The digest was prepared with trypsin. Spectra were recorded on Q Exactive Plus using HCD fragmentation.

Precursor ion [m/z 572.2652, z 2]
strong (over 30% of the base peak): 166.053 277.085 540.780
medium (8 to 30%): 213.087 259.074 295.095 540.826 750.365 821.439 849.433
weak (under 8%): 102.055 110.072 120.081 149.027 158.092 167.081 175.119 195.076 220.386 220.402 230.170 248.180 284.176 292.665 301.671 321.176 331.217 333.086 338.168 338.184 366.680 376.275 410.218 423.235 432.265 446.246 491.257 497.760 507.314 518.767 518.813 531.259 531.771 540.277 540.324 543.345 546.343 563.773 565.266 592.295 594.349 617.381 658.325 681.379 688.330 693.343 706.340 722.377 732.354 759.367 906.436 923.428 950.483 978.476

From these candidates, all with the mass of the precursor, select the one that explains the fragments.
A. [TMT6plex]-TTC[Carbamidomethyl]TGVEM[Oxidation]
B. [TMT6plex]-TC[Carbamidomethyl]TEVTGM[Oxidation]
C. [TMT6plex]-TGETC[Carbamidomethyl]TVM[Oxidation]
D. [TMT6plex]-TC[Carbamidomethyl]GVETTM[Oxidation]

Answer: A

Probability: 99%
Labelled peaks: 102.055 (immonium E) | 166.053 (y1) | 230.170 (intact tag) | 277.085 (y2-H2O) | 295.095 (y2) | 331.217 (b1) | 432.265 (b2) | 592.295 (b3) | 693.343 (b4) | 732.354 (b5-H2O) | 750.365 (b5) | 821.439 (a6) | 849.433 (b6) | 950.483 (a7) | 978.476 (b7)